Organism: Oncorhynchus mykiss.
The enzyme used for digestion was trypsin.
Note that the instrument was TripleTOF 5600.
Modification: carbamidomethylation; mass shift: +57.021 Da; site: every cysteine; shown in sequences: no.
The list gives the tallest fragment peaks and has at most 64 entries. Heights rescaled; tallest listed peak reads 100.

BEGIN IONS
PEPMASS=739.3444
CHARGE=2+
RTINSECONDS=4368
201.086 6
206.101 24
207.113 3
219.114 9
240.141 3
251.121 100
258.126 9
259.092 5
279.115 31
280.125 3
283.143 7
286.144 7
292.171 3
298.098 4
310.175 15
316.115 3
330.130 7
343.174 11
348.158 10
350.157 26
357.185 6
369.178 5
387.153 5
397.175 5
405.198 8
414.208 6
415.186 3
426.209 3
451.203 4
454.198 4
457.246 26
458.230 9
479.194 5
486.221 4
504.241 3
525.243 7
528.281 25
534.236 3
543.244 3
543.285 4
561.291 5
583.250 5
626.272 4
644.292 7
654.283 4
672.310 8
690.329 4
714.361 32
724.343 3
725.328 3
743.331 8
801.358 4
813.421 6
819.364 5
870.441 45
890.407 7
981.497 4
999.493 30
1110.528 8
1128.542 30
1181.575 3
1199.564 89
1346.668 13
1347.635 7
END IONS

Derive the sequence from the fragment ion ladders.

The precursor has m/z 739.3444 and charge 2+, which gives a neutral mass of 1476.674 Da.

y series read C-terminus first; origin at water plus a proton (19.018):
y2 310.175: +291.157 = a mass that would fit K + Y
y3 457.246: +147.071 = F
y4 528.281: +71.035 = A
y5 714.361: +186.080 = W
y6 813.421: +99.060 = V
y7 870.441: +57.020 = G
y8 999.493: +129.052 = E
y9 1128.542: +129.049 = E
y10 1199.564: +71.022 = A
The last y ion falls 278.12 short of MH+, which corresponds to a mass that would fit F + M

Beginning at a proton (1.007), read the b ions from the N-terminus:
b2 279.115: +278.108 = a mass that would fit D + Y, or F + M
b3 350.157: +71.042 = A
b4 479.194: +129.037 = E

From these steps alone: {278.108}AEEGVWAF{291.157}.

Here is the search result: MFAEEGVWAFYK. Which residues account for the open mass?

Gap 278.108 -> MF (278.109)
Gap 291.157 -> YK (291.158)
Total: 1476.675 Da calculated, 1476.674 Da from the precursor.

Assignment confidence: confident
Interpreted peaks: AE internal (201.086); FA internal (219.114); a2 (251.121); WA internal (258.126); EE internal (259.092); b2 (279.115); y2 (310.175); EEG internal (316.115); AEE internal (330.130); GVW internal (343.174); FAE internal (348.158); b3 (350.157); AEEG internal (387.153); a4 (451.203); y3 (457.246); b4 (479.194); y4 (528.281); y5 (714.361); y6 (813.421); y7 (870.441); y8-H2O (981.497); y8 (999.493); y9-H2O (1110.528); y9 (1128.542); y10-H2O (1181.575); y10 (1199.564); y11 (1346.668)